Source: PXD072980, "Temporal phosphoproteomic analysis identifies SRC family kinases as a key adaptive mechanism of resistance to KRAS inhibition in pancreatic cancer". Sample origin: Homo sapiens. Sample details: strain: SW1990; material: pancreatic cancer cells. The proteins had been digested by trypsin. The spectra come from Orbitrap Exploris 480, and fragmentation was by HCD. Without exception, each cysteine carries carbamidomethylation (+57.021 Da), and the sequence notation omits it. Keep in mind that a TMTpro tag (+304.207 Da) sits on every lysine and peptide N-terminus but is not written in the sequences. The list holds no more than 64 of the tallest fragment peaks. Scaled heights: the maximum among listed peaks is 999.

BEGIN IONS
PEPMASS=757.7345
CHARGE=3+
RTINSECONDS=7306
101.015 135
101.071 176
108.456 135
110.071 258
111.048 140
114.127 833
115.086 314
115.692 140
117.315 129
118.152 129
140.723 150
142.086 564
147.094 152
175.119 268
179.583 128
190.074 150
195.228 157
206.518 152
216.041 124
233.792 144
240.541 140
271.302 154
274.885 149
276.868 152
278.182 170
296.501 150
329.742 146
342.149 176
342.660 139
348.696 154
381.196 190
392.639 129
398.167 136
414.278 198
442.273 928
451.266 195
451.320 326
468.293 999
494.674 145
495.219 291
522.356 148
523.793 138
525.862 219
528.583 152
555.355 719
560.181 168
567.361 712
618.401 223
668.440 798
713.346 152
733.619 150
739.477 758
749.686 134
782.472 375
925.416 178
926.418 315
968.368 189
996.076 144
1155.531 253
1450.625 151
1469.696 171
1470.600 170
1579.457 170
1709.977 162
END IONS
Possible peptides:
#1 HLLAPGPQDIY(+79.97)DVPPVR: very strong
Modified residues: phosphorylation on Y11 | Monoisotopic mass: 2270.1785 Da | Precursor mass error: +1.4 ppm | Intensity explained: 43% | Cleavages seen: 8 of 16 | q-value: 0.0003 | Protein match: Breast cancer anti-estrogen resistance protein 1 (BCAR1, P56945) | Protein's organism: Homo sapiens | Measured neutral mass: 2270.182 Da | Stretches of unproven order: P5-I10, Y11-D12, P14-V16
Annotated peaks:
mz,ion
101.071,imm(Q)
110.071,imm(H)
175.119,y1
216.041,imm(Y(ph))
278.182,b2++
398.167,internal-GPQD
414.278,a1
442.273,b1
451.266,y4-NH3
468.293,y4
495.219,internal-PGPQD
555.355,b2
567.361,y5
668.440,b3
739.477,b4
925.416,y7